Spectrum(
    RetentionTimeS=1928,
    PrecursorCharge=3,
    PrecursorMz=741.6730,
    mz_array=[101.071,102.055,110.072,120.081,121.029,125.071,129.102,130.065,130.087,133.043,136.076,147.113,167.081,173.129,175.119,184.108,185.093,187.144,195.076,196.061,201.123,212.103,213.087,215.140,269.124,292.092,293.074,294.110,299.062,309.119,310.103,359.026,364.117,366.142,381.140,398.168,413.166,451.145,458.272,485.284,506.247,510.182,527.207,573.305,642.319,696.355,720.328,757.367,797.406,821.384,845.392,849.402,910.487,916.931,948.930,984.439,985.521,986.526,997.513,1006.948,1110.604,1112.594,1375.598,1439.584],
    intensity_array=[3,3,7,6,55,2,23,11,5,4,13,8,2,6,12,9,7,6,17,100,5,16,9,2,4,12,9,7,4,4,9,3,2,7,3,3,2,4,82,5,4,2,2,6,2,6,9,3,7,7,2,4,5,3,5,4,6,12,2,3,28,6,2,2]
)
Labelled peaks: 175.12 = y1 +R, 458.27 = y4 +PSV, 573.31 = y5 +D, 720.33 = y6 +M[+15.9949], 821.38 = y7 +T, 984.44 = y8 +Y, 948.93 = y15²⁺, 212.10 = b2 +NP, 398.17 = b4 +DA, 527.21 = b5 +E, 195.08 = b2-NH3, 309.12 = b3-H2O, 310.10 = b3-NH3, 381.14 = b4-NH3, 510.18 = b5-NH3, 184.11 = a2, 364.12 = TM[+15.9949]D internal, 413.17 = PDAE internal, 102.06 = imm. E, 133.04 = imm. C(cam), 136.08 = imm. Y
Top hit: NPDAEIRPWC[+57.0215]YTM[+15.9949]DPSVR (prob. 99%)
PTMs: carbamidomethylation on C10 and oxidation on M13; Monoisotopic mass: 2221.9885 Da; Intensity explained: 35%; Source protein: Apolipoprotein(a) (LPA, P08519); Protein's organism: Homo sapiens; Neutral mass: 2221.997 Da; Order not fixed by the main ion series: N1-P2, I6-C10, P15-V17

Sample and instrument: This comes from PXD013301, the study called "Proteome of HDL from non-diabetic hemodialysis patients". Sample species: Homo sapiens. Conditions of this sample: material: HDL from plasma; clinical group: hemodialysis, non-diabetic. The enzyme used for digestion was trypsin. Instrument: Q Exactive.